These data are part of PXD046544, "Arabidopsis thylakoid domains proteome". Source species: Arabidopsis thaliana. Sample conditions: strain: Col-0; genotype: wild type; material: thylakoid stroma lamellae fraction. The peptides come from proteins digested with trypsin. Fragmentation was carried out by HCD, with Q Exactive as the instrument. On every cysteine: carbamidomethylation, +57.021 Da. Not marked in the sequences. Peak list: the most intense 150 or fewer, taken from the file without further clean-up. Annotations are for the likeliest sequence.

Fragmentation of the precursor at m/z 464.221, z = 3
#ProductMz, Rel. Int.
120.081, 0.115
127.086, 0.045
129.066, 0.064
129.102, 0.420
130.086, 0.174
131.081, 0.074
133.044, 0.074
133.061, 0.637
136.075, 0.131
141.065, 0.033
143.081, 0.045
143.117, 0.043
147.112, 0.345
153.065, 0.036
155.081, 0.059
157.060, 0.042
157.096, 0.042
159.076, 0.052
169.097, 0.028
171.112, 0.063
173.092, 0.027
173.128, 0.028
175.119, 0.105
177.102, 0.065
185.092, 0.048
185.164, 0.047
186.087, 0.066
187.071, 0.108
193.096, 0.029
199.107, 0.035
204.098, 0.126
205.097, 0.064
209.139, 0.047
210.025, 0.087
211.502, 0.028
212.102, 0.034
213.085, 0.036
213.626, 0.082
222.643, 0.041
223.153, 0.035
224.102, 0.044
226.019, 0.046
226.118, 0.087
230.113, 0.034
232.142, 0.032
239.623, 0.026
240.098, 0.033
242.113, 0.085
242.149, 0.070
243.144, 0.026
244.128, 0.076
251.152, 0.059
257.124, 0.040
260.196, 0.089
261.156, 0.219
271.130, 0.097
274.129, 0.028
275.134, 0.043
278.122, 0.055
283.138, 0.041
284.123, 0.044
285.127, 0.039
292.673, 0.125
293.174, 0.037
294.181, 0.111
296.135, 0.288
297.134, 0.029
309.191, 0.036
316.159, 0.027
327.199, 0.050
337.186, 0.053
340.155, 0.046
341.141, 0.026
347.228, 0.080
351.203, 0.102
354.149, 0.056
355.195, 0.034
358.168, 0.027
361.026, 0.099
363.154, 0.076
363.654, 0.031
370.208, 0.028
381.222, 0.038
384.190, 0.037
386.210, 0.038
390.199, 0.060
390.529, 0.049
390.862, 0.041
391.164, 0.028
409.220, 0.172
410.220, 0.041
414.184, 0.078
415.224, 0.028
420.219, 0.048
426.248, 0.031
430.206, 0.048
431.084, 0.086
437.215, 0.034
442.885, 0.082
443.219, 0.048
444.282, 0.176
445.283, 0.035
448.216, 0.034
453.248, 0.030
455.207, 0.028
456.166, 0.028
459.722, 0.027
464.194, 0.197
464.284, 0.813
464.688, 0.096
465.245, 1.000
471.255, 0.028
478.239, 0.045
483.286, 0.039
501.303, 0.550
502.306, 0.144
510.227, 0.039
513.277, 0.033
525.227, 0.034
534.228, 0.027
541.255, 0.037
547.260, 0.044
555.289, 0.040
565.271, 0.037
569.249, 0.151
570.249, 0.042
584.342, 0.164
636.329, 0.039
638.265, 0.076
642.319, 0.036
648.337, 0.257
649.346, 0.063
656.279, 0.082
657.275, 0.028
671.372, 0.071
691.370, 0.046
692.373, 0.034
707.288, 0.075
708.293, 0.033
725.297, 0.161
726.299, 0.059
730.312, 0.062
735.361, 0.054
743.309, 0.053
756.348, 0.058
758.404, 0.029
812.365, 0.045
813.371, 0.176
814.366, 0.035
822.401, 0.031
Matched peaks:
- y1 +K, 147.112
- y2 +I, 260.196
- y3 +S, 347.228
- y4 +P, 444.282
- y4^2, 222.643
- y5 +G, 501.303
- y5^2, 251.152
- y6 +M[Oxidation], 648.337
- y7 +S, 735.361
- y8 +S, 822.401
- b2 +SA, 159.076
- b3 +H, 296.135
- b4 +I, 409.220
- b5 +C, 569.249
- b6 +S, 656.279
- b7 +S, 743.309
- y1-18, 129.102
- y1-17, 130.086
- y5-18, 483.286
- y5-18^2, 242.149
- y6-64, 584.342
- y6-17^2, 316.159
- y7-64, 671.372
- y8-64, 758.404
- b2-18, 141.065
- b3-18, 278.122
- b6-18, 638.265
- b7-18, 725.297
- b7-18^2, 363.154
- a2, 131.081
- a4, 381.222
- a5, 541.255
- prec-64^3, 442.885
- internal GPS-18, 224.102
- internal GPS, 242.113
- internal GPSI, 355.195
- immonium C(cam), 133.044
- b7-18^2 isotope, 363.654
- b4 isotope, 410.220
- prec-64^3 isotope, 443.219
- y4 isotope, 445.283
- y5 isotope, 502.306
- b5 isotope, 570.249
- y6 isotope, 649.346
- b7-18 isotope, 726.299
Peptide: SAHICSSM[Oxidation]GPSIK, 99%
Modifications: oxidation on M8
Theoretical neutral mass: 1389.6381 Da
Cleavages seen: 11 of 12
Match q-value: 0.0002